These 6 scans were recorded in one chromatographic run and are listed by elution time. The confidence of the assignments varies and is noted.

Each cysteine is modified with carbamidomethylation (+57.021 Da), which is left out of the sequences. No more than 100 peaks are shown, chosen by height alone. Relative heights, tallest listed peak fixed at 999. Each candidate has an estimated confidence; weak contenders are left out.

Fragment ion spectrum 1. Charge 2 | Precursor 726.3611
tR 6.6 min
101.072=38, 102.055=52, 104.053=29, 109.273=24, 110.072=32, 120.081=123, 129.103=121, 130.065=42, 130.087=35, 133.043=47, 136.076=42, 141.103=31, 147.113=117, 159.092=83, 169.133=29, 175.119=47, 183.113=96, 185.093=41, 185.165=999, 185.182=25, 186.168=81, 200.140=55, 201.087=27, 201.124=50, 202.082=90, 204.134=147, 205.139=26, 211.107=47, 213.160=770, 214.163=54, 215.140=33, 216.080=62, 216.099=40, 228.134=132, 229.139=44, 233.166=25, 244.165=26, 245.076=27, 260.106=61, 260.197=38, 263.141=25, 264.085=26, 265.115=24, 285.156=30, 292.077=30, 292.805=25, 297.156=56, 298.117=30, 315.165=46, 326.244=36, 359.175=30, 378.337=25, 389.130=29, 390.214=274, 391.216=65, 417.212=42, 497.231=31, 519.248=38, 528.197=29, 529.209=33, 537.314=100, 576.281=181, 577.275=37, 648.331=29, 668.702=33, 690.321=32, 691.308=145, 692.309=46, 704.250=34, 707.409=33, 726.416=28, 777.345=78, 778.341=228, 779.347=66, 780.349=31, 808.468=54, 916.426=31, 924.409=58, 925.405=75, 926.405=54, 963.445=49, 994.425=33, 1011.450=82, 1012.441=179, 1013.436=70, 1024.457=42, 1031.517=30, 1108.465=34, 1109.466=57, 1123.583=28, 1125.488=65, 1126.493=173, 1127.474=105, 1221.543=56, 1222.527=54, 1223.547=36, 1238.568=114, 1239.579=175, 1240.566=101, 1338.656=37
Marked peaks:
147.11: y1
204.13: y2
390.21: y3
519.25: y4
576.28: y5
691.31: y6
778.34: y7
925.41: y8
1012.44: y9
1126.49: y10
1239.58: y11
1338.66: y12
213.16: b2
326.24: b3
129.10: y1-H2O
130.09: y1-NH3
994.43: y9-H2O
1108.47: y10-H2O
1109.47: y10-NH3
1221.54: y11-H2O
1222.53: y11-NH3
185.17: a2
200.14: internal LN-CO
202.08: internal NS
228.13: internal LN
297.16: internal LNS-H2O
315.17: internal LNS
389.13: internal SN[Deamidated]GE
102.06: imm. E
120.08: imm. F
159.09: imm. W
186.17: a2 isotope
205.14: y2 isotope
214.16: b2 isotope
229.14: internal LN isotope
391.22: y3 isotope
692.31: y6 isotope
779.35: y7 isotope
780.35: y7 2nd isotope
926.41: y8 isotope
1013.44: y9 isotope
Top hit: IVLNSFSN[Deamidated]GEWGK (prob. 0.98)
Theoretical neutral mass: 1450.7092 Da | Precursor mass error: -1.1 ppm | Neutral mass: 1450.708 Da

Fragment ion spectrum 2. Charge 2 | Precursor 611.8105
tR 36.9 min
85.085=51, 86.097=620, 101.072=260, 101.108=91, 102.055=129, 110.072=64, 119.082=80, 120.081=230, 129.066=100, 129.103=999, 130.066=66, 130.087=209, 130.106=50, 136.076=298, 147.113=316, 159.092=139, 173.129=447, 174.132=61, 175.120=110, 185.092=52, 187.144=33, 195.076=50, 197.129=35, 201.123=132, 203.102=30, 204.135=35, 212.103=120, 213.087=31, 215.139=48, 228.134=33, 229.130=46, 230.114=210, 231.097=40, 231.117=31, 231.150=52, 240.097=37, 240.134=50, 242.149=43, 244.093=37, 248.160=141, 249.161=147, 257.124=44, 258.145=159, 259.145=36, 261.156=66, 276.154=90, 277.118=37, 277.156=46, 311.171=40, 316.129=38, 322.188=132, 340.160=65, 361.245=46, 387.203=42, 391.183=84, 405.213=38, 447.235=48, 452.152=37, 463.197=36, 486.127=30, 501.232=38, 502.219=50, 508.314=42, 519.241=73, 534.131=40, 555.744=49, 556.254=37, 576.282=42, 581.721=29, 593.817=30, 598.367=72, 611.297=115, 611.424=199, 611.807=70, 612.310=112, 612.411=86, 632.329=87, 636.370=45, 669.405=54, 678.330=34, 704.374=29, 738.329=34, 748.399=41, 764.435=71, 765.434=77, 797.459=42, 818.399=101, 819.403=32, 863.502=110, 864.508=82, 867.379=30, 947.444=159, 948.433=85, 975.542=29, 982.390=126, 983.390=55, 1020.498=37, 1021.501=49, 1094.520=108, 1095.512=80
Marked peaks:
147.11: y1
276.15: y2
391.18: y3
519.24: y4
632.33: y5
818.40: y6
1094.52: y8
405.21: b3
704.37: b5
947.44: b7
129.10: y1-H2O
130.09: y1-NH3
258.15: y2-H2O
501.23: y4-H2O
502.22: y4-NH3
387.20: b3-H2O
101.11: a1
611.81: precursor²⁺
463.20: internal FEW
576.28: internal FEWL
86.10: imm. L/I
101.07: imm. Q
102.06: imm. E
120.08: imm. F
159.09: imm. W
130.11: y1-H2O isotope
259.15: y2-H2O isotope
819.40: y6 isotope
Top hit: KFEWLQN[Deamidated]EK (prob. 0.98)
Theoretical neutral mass: 1221.6030 Da | Precursor mass error: +2.8 ppm | Neutral mass: 1221.606 Da

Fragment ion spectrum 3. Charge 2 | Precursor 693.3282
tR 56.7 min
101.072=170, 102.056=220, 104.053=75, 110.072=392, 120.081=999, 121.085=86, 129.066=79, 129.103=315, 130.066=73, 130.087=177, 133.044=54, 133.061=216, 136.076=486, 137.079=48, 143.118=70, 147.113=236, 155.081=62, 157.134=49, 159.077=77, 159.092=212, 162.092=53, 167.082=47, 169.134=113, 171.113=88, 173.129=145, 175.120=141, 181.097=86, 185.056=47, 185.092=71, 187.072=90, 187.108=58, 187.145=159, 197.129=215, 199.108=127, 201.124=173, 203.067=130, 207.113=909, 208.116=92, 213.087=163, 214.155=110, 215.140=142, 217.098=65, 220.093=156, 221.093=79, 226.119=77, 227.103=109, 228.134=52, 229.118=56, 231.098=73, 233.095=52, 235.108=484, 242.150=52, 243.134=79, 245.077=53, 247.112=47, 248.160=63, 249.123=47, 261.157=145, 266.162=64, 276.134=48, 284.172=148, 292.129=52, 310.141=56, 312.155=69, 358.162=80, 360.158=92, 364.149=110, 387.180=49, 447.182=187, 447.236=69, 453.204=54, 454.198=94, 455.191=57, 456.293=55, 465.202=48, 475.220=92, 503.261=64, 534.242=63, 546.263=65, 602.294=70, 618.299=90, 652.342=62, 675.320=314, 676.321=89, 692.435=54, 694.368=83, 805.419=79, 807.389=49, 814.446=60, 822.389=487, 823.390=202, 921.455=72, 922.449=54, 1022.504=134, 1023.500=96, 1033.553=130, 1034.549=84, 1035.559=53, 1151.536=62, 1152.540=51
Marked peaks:
147.11: y1
261.16: y2
447.24: y3
618.30: y5
675.32: y6
822.39: y7
921.46: y8
1022.50: y9
1151.54: y10
235.11: b2
364.15: b3
465.20: b4
129.10: y1-H2O
130.09: y1-NH3
217.10: b2-H2O
447.18: b4-H2O
207.11: a2
102.06: imm. E
120.08: imm. F
159.09: imm. W
121.09: imm. F isotope
208.12: a2 isotope
676.32: y6 isotope
823.39: y7 isotope
1023.50: y9 isotope
1152.54: y10 isotope
Top hit: SFETVFGGNWNK (prob. 0.99)
Theoretical neutral mass: 1384.6412 Da | Precursor mass error: +0.5 ppm | Neutral mass: 1384.642 Da | Termini: one end was not made by the enzyme

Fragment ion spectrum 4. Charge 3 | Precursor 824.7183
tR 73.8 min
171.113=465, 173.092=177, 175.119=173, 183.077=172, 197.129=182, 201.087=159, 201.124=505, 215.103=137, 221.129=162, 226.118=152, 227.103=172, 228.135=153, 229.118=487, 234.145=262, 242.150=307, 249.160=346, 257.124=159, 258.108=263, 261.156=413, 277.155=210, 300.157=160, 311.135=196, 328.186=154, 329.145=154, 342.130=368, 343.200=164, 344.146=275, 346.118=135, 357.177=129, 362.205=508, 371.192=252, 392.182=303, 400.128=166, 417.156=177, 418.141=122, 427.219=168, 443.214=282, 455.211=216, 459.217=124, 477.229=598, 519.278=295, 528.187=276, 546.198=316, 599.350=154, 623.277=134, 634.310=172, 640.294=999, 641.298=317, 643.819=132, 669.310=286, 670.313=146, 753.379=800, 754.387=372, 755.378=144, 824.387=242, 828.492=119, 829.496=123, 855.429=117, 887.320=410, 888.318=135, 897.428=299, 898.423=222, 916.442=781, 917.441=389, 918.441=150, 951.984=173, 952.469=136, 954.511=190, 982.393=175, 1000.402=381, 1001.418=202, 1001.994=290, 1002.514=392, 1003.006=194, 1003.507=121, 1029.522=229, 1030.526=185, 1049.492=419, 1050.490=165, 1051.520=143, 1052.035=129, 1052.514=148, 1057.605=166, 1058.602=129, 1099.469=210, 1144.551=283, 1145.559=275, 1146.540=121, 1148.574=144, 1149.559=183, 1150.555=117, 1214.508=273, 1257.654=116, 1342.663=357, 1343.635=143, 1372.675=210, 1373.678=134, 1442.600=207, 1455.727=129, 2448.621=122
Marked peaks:
261.16: y2
362.21: y3
477.23: y4
640.29: y5
753.38: y6
916.44: y7
1029.52: y8
1144.55: y9
1257.65: y10
1372.68: y11
201.09: b2
258.11: b3
418.14: b4
546.20: b5
887.32: b8
1000.40: b9
1099.47: b10
1214.51: b11
1442.60: b13
459.22: y4-H2O
623.28: y5-NH3
183.08: b2-H2O
400.13: b4-H2O
528.19: b5-H2O
982.39: b9-H2O
173.09: a2
824.39: precursor³⁺
328.19: internal DIV
342.13: internal PED
344.15: internal DLD
346.12: internal GCQ
392.18: internal DLY
417.16: internal AGCQ
443.21: internal DIVD
455.21: internal PEDI
669.31: internal PEDIVD
641.30: y5 isotope
670.31: internal PEDIVD isotope
754.39: y6 isotope
888.32: b8 isotope
917.44: y7 isotope
918.44: y7 2nd isotope
1030.53: y8 isotope
1145.56: y9 isotope
1373.68: y11 isotope
Top hit: EAGCQPEDIVDLDLYLYDTNK isolated at M+1 (prob. 0.99)
Theoretical neutral mass: 2470.1210 Da | Neutral mass: 2471.133 Da (M+1 peak)

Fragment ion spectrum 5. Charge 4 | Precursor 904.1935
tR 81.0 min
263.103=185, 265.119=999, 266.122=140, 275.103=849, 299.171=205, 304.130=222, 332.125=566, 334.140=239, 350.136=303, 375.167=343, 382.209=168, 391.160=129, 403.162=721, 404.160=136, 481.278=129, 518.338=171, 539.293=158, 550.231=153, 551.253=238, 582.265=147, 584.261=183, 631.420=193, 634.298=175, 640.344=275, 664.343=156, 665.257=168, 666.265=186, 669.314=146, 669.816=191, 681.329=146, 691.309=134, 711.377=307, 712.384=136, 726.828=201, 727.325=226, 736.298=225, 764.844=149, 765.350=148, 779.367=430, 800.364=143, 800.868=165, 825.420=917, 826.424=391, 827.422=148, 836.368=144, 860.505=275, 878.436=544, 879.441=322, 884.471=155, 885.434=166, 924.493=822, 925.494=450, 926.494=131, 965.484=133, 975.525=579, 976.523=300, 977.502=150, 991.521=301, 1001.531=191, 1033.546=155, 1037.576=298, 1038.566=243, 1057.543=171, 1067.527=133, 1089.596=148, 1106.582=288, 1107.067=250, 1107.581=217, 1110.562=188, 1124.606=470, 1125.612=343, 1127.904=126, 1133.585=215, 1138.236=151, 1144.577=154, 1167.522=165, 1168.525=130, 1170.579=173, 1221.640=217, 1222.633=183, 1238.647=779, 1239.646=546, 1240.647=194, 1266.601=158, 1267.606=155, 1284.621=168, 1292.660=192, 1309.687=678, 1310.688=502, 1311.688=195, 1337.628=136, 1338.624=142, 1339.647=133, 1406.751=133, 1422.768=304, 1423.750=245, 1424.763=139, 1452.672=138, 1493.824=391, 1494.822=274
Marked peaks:
539.29: y5
640.34: y6
711.38: y7
825.42: y8
924.49: y9
1037.58: y10
1124.61: y11
1238.65: y12
1309.69: y13
1422.77: y14
350.14: b3
1292.66: y13-NH3
275.10: b2-H2O
332.13: b3-H2O
403.16: b4-H2O
550.23: b5-H2O
665.26: b6-H2O
736.30: b7-H2O
265.12: a2
263.10: internal FD
299.17: internal LAN
334.14: internal AFD
391.16: internal GAFD
266.12: a2 isotope
666.27: b6-H2O isotope
712.38: y7 isotope
826.42: y8 isotope
827.42: y8 2nd isotope
925.49: y9 isotope
926.49: y9 2nd isotope
1125.61: y11 isotope
1239.65: y12 isotope
1240.65: y12 2nd isotope
1310.69: y13 isotope
1311.69: y13 2nd isotope
Top hit: EYGAFDAVVSEHWSQGGAGAVALANSLVNATTGHPK isolated at M+2 (prob. 0.60) or EYGAFDAVVSEHWSQ[Deamidated]GGAGAVALANSLVNATTGHPK isolated at M+1 (prob. 0.30)
Neutral mass: 3612.745 Da (M+2 peak)

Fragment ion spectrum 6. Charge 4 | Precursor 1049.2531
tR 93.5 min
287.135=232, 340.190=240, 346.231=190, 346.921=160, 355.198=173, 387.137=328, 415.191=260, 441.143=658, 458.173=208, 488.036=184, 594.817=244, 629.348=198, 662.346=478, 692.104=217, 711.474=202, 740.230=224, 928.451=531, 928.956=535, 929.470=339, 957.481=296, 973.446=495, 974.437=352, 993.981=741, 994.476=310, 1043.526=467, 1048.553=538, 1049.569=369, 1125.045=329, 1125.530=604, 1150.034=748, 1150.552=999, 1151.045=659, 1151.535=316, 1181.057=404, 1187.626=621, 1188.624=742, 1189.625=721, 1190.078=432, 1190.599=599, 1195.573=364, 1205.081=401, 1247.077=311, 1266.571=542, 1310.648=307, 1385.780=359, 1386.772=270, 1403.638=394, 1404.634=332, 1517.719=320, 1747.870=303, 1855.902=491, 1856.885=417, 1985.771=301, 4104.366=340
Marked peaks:
662.35: y6
1266.57: y12
1403.64: y13
1855.90: y17
928.45: y17²⁺
993.98: y18²⁺
1043.53: y19²⁺
1125.05: y20²⁺
1517.72: y28²⁺
287.14: b4
415.19: b5
973.45: b10
1181.06: y21-NH3²⁺
928.96: y17²⁺ isotope
994.48: y18²⁺ isotope
1404.63: y13 isotope
Top hit: SGAAQGLCEVLAGAGTEQLEYVMPEIIHATESTDVSAETR isolated at M+3 (prob. 0.80) or SGAAQGLCEVLAGAGTEQ[Deamidated]LEYVMPEIIHATESTDVSAETR isolated at M+2 (prob. 0.05)
Neutral mass: 4192.983 Da (M+3 peak)

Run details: The peptides come from proteins digested with trypsin. Peptide fragmentation: HCD.